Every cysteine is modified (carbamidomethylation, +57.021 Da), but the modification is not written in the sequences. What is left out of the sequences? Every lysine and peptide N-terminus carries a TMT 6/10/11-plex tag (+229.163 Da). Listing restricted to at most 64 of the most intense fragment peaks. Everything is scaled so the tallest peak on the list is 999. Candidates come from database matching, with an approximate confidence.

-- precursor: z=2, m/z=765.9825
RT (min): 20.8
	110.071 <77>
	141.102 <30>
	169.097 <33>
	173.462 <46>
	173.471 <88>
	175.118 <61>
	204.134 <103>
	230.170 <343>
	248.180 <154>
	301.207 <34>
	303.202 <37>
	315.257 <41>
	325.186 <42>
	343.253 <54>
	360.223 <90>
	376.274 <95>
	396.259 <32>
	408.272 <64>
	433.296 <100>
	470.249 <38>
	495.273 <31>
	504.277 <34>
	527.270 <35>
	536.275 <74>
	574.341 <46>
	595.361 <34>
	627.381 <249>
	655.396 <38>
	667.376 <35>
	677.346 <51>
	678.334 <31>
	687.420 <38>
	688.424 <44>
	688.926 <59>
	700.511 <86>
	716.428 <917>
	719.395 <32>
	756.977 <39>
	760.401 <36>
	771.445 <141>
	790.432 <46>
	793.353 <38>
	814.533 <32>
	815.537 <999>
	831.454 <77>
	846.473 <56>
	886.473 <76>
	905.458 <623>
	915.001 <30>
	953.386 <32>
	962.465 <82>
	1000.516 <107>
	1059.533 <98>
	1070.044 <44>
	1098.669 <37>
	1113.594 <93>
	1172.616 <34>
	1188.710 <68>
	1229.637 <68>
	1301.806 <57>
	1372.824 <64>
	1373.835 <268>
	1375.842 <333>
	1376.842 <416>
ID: IKDPWGK
How sure: 0.98
PTMs: only the fixed ones
Monoisotopic mass: 1529.9538 Da
Precursor error: -2.2 ppm
Backbone bonds with an ion: 5 of 6
Observed mass: 1529.950 Da
Stretches of unproven order: P4-W5
Peak assignments:
- cleaved tag, 230.17
- a1, 315.26
- b1, 343.25
- y1, 376.27
- y2, 433.30
- b2, 700.51
- y4, 716.43
- p-H2O++, 756.98
- b3, 815.54
- y5, 831.45
- b5, 1098.67
- y6, 1188.71

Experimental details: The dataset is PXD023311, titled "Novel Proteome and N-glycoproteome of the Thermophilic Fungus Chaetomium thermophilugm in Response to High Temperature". Material from Thermochaetoides thermophila was analysed. The study asks how the thermophilic fungus Chaetomium thermophilum adapts to high temperature. Mycelia grown for 3 days at the minimum, optimum and maximum growth temperatures (30, 50 and 55 °C) were compared by TMT-labelled quantitative proteomics and HILIC-enriched N-glycoproteomics. Experimental condition: strain: CGMCC 3.17990; material: mycelium; medium: CCM medium; time: 3 days growth; temperature: 30, 50 and 55 °C mixed in one TMT set; fraction: 3. Cleavage enzyme: trypsin. Data were collected with HCD fragmentation on Q Exactive Plus.